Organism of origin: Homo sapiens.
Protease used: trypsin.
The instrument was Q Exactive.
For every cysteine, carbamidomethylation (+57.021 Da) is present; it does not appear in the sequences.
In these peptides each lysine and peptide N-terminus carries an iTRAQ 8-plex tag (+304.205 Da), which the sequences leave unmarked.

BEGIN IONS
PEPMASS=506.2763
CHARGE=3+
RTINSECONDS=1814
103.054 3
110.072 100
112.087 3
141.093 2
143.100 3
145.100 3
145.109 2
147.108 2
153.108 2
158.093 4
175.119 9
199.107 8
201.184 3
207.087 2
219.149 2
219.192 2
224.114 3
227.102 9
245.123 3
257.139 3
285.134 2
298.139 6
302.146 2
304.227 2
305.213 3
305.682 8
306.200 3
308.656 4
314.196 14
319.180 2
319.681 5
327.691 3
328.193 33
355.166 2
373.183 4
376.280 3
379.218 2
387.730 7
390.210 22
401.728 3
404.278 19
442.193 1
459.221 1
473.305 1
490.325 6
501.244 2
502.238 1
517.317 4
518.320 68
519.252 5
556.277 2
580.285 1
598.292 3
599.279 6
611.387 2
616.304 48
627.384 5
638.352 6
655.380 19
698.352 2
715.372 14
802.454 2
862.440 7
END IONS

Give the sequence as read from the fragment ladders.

The precursor sits at m/z 506.2763 with charge 3+, so the neutral mass is 1515.807 Da.

Starting from water plus a proton (19.018), the y series reads from the C-terminus:
y1 175.119: +156.101 = R
y(n) 390.210: +215.091 = a gap, perhaps N + T, or Q + S
y(n) 519.252: +129.042 = E
y(n) 616.304: +97.052 = P
y(n) 715.372: +99.068 = V
y(n) 862.440: +147.068 = F
Gap between the last y ion and the whole peptide (MH+): 654.37 = a gap that this step does not resolve

b series, read from the N-terminus, beginning at a proton (1.007):
b1 404.278: +403.271 = V with the terminal +304.21
b2 518.320: +114.042 = N
b3 655.380: +137.060 = H
b4 802.454: +147.074 = F

That gives VNHFVPE[gap 215.091]R; these steps do not settle the rest.

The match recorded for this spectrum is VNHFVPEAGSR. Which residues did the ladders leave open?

215.091 = AGS (calculated 215.091)
The peptide's calculated mass is 1515.810 Da.

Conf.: 99%
Interpreted peaks:
ion	m/z
y1	175.12
y4	390.21
y5	519.25
y6	616.30
y6^2+	308.66
y7	715.37
y8	862.44
b1	404.28
b2	518.32
b3	655.38
b3^2+	328.19
b4	802.45
b4^2+	401.73
y1-NH3	158.09
y2-NH3	245.12
y3-NH3	302.15
y4-NH3	373.18
y5-H2O	501.24
y6-H2O	598.29
y6-NH3	599.28
y7-NH3	698.35
b3-NH3	638.35
b3-NH3^2+	319.68
a2	490.33
a3	627.38
int(PE-CO)	199.11
int(PE)	227.10
int(HF-CO)	257.14
int(HF)	285.13
int(PEA)	298.14
int(PEAGS)	442.19
imm H	110.07
imm R-NH3	112.09
cleaved tag	305.21